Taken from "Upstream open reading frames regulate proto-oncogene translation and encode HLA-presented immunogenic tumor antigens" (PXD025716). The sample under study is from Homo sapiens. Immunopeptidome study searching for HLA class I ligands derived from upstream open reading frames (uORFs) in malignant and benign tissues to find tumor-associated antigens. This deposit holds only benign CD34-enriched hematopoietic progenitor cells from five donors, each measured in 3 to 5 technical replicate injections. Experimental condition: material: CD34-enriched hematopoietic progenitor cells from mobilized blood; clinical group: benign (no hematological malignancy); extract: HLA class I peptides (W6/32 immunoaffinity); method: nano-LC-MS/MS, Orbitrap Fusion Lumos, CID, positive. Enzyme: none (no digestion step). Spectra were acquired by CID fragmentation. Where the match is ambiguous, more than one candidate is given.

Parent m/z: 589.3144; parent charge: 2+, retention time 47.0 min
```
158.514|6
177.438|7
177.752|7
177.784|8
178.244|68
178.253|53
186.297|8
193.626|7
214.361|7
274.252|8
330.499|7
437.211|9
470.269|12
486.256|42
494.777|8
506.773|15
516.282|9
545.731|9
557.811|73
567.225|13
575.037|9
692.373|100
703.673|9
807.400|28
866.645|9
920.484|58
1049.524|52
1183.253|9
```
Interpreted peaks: y3 +RDF at 437.211 | y6 +GVV at 692.373 | y7 +D at 807.400 | y8 +L at 920.484 | y9 +E at 1049.524 | b4 at 486.256 | b9 2+ at 506.773 | internal VVRD at 470.269
Candidate: KELDGVVRDF
Confidence: 99%
Competing matches: none
Modifications: none
Precursor mass error: +0.3 ppm
Explained intensity: 49%
Protein: Zinc finger MYM-type protein 2 (ZMYM2, Q9UBW7)
Position in protein: 740-749
Observed mass: 1176.614 Da
Order not fixed by the main ion series: G5-V7, R8-D9